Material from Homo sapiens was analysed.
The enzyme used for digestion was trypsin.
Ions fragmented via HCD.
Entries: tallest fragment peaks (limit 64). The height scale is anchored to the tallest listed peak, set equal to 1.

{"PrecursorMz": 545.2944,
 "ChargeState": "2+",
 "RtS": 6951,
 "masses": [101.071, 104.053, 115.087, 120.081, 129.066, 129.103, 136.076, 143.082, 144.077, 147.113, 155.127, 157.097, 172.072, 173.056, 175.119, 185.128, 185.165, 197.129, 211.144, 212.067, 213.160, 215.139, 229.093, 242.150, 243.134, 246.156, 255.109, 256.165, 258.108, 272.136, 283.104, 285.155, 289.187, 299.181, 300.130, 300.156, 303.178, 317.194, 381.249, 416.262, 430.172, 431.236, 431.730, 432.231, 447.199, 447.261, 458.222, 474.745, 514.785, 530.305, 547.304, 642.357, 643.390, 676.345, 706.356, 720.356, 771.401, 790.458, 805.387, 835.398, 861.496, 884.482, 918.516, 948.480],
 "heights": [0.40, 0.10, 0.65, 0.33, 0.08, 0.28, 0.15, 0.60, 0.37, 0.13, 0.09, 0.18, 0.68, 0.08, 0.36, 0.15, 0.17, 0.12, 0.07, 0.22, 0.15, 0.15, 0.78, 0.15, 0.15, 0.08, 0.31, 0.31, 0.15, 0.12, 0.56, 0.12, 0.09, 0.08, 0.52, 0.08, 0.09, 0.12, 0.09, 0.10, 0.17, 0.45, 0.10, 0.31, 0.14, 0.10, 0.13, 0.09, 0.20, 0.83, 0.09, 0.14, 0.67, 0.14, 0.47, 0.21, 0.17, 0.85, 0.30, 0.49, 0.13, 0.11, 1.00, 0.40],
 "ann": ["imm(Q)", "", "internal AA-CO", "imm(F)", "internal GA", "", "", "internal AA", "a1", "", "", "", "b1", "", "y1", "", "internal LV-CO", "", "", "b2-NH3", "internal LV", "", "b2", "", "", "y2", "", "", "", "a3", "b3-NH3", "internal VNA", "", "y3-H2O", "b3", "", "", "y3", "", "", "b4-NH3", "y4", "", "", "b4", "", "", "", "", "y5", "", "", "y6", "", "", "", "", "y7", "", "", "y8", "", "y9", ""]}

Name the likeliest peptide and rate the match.
[Carbamyl]-QGAFLVNAAR
Probability: 0.99
Other candidates: -

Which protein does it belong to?
C-terminal-binding protein 2 (CTBP2, P56545), residues 263 to 272.

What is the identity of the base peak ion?
The m/z 918.516 peak is y9, meaning the last 9 residues (GAFLVNAAR), charge 1+.

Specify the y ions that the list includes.
y1, y2, y3, y4, y5, y6, y7, y8 and y9.

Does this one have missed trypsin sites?
Zero.